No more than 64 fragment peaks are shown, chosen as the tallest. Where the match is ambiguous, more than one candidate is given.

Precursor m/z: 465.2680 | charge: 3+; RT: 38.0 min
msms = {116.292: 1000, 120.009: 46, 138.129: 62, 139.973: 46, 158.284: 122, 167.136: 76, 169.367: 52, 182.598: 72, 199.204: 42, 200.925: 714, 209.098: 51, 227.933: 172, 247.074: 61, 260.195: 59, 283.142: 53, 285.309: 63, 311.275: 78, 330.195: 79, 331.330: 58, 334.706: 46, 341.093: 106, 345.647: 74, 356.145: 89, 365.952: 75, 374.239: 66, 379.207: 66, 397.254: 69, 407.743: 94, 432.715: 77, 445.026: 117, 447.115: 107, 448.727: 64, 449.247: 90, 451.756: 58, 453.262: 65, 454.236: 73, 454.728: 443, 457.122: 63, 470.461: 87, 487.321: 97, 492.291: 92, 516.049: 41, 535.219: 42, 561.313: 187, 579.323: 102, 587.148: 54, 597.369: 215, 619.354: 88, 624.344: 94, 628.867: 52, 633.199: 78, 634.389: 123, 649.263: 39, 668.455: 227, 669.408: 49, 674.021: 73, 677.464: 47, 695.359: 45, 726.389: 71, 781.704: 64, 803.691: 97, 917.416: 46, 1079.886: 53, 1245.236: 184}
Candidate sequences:
- HAGILSFASLLHK (probable, 90%)
PTMs: none; Elemental formula: C65H104N18O16; Error: -4.0 ppm; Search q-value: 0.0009; Source protein: Vitellogenin domain-containing protein (A0A8R2AMY0); Residues: 418-430; Species: Bombyx mori; Precursor neutral mass: 1392.782 Da
Peaks accounted for: [(334.706, "y6 2+"), (379.207, "b4"), (397.254, "y3"), (451.756, "y8 2+"), (492.291, "b5"), (561.313, "b6-H2O"), (579.323, "b6"), (597.369, "y5"), (624.344, "b12 2+"), (628.867, "y12 2+"), (726.389, "b7")]

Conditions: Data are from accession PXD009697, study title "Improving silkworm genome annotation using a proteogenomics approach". The sample was taken from Bombyx mori. Protease for the digest: trypsin. Source instrument: LTQ Orbitrap.